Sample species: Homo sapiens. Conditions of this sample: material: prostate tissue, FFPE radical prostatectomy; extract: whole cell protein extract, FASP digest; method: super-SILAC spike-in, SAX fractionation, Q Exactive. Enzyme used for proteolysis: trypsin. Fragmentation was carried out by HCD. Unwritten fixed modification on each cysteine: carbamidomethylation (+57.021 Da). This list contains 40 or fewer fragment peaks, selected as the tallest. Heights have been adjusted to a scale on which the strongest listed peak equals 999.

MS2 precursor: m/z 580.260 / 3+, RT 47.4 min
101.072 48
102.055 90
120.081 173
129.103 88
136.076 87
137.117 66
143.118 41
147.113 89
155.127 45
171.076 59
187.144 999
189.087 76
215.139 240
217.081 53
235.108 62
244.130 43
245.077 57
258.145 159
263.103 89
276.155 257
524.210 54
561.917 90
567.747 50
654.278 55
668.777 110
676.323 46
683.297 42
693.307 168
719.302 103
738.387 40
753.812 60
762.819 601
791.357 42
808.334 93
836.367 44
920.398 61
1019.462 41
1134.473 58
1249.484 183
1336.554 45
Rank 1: TLSTSDDVEDREN[Deamidated]EK - 0.99
Mods: deamidation on N13 | Monoisotopic mass: 1737.7541 Da | Backbone bonds with an ion: 10 of 14 | Species: Homo sapiens | Measured neutral mass: 1737.758 Da | Order taken from the database: T1-L2, S5-D6, R11-N13
Peak annotations:
m/z 102.055: immonium E
m/z 129.103: y1-H2O+
m/z 147.113: y1+
m/z 171.076: internal ST-H2O
m/z 187.144: a2+
m/z 189.087: internal ST
m/z 215.139: b2+
m/z 217.081: internal ED-CO
m/z 245.077: internal ED
m/z 258.145: y2-H2O+
m/z 276.155: y2+
m/z 567.747: y9++
m/z 668.777: y11++
m/z 676.323: y5+
m/z 719.302: y12++
m/z 753.812: y13-H2O++
m/z 762.819: y13++
m/z 791.357: y6+
m/z 920.398: y7+
m/z 1019.462: y8+
m/z 1336.554: y11+